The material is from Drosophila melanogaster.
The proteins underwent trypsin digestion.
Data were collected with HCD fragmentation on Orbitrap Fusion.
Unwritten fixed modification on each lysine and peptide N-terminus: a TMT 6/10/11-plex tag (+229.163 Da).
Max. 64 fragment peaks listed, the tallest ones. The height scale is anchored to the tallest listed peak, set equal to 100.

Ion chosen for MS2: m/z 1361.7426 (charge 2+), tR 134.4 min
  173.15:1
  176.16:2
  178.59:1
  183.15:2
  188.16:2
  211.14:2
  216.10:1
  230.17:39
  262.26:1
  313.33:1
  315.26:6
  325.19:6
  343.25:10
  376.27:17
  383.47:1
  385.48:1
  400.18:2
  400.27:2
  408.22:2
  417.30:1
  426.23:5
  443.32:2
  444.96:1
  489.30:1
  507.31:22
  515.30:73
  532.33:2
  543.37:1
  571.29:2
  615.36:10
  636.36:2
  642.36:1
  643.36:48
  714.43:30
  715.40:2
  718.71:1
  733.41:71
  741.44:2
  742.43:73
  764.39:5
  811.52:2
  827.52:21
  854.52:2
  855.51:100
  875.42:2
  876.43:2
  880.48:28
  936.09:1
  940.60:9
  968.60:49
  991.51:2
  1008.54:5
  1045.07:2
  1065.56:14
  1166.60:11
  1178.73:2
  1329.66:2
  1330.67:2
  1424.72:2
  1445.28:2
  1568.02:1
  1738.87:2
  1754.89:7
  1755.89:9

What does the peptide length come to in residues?
Residues: 20.

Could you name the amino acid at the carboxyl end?
K, lysine.

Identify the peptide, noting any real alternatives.
LGDQVLIPLNTYTGQFPEMK
Confidence in the match: 0.99
Not ruled out: none in contention

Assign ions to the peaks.
- 183.15: int IP-CO
- 211.14: int IP
- 216.10: int NT
- 230.17: whole tag
- 315.26: a1
- 325.19: int PLN
- 343.25: b1
- 376.27: y1
- 400.18: int GDQV
- 400.27: b2
- 426.23: int PLNT
- 489.30: y2-H2O
- 507.31: y2
- 515.30: b3
- 615.36: a4
- 636.36: y3
- 643.36: b4
- 714.43: a5
- 715.40: y4-H2O
- 733.41: y4
- 742.43: b5
- 827.52: a6
- 855.51: b6
- 880.48: y5
- 940.60: a7
- 968.60: b7
- 991.51: y6-NH3
- 1008.54: y6
- 1065.56: y7
- 1166.60: y8
- 1178.73: b9
- 1329.66: y9
- 1330.67: y9 iso1
- 1754.89: y13
- 1755.89: y13 iso1

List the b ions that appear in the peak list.
b1, b2, b3, b4, b5, b6, b7 and b9.

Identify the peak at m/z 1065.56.
What appears at m/z 1065.56 is y7, namely the last 7 residues (GQFPEMK), charge 1+.